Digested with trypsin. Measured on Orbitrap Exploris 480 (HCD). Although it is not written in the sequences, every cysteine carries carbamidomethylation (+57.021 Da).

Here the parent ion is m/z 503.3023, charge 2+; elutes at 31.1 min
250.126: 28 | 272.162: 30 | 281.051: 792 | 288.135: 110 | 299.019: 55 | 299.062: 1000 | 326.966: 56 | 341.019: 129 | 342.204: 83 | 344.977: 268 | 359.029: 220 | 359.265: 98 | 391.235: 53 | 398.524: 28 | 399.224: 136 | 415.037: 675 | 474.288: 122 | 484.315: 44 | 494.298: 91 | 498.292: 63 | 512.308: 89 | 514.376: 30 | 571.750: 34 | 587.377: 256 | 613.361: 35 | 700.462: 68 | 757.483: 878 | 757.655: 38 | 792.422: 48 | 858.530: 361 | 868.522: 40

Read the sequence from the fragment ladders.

Neutral precursor mass: 1004.590 Da, from m/z 503.3023 at charge 2+.

y-ion series, C-terminus onward, starting at 19.018 (water plus a proton):
y? 359.265: +340.247 = residues not identified by this step
y? 474.288: +115.023 = D
y? 587.377: +113.089 = L/I
y? 700.462: +113.085 = L/I
y? 757.483: +57.021 = G
y? 858.530: +101.047 = T
From the final y ion to the full peptide (MH+): 147.07 = F

Sequence with mass gaps: FTGLLD[340.247]. Leu and Ile weigh the same, so both are written L.

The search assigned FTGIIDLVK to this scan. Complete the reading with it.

The gap of 340.247 is LVK, calculated 340.247.
Whole peptide: calculated 1004.591 Da, measured 1004.590.

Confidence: confident
Peak identities:
m/z 272.162: int. TGI
m/z 288.135: b3-18
m/z 342.204: int. IID
m/z 359.265: y3
m/z 399.224: int. GIID
m/z 474.288: y4
m/z 494.298: prec-18^2
m/z 587.377: y5
m/z 700.462: y6
m/z 757.483: y7
m/z 858.530: y8